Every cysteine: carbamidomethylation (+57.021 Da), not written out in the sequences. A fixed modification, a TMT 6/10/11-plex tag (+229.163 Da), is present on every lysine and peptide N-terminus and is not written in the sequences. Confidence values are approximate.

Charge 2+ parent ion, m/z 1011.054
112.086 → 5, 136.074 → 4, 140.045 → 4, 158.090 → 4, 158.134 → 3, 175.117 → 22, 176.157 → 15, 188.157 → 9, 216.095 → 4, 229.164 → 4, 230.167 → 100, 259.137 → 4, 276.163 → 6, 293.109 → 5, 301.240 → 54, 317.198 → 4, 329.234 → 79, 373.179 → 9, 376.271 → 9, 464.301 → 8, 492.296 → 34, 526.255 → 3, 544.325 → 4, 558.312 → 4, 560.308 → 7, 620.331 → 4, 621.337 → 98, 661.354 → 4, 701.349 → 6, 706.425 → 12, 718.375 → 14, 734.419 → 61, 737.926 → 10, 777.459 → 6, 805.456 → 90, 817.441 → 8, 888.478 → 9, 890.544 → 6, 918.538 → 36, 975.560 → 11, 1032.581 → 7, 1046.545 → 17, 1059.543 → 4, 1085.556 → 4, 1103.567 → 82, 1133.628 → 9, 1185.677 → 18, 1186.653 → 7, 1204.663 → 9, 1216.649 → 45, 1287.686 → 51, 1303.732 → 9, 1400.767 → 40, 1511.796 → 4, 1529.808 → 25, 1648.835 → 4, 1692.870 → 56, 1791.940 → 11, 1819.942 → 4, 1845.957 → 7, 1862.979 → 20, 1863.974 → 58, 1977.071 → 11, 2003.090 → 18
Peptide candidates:
* VYELAIGGTAVGTGLNTR (prob. 0.90)
Modifications: only the fixed ones
Elemental formula: C86[13C]4H150N23[15N]O28
Monoisotopic mass: 2020.1156 Da
Explained intensity: 82%
Bond coverage: 15 of 17
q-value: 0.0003
Order not fixed by the main ion series: G14-N16
Fragment ions:
175.12	y1
276.16	y2
560.31	y5
661.35	y6
718.38	y7
817.44	y8
888.48	y9
1046.55	y11
1103.57	y12
1216.65	y13
1287.69	y14
1400.77	y15
1529.81	y16
1692.87	y17
329.23	b1
492.30	b2
621.34	b3
734.42	b4
805.46	b5
918.54	b6
975.56	b7
1032.58	b8
1133.63	b9
1204.66	b10
1303.73	b11
158.09	y1-NH3
259.14	y2-NH3
373.18	y3-NH3
701.35	y7-NH3
1085.56	y12-H2O
1511.80	y16-H2O
1186.65	b10-H2O
301.24	a1
464.30	a2
706.43	a4
777.46	a5
890.54	a6
216.10	internal NT
293.11	internal YE
112.09	Imm-R-NH3
136.07	Imm-Y
230.17	cleaved tag

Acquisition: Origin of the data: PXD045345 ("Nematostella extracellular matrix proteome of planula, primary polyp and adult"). Taxonomy: Nematostella vectensis. Sample conditions: material: decellularized mesoglea (extracellular matrix). Proteolysis was carried out with trypsin. The mass spectrometer used for acquisition was Q Exactive.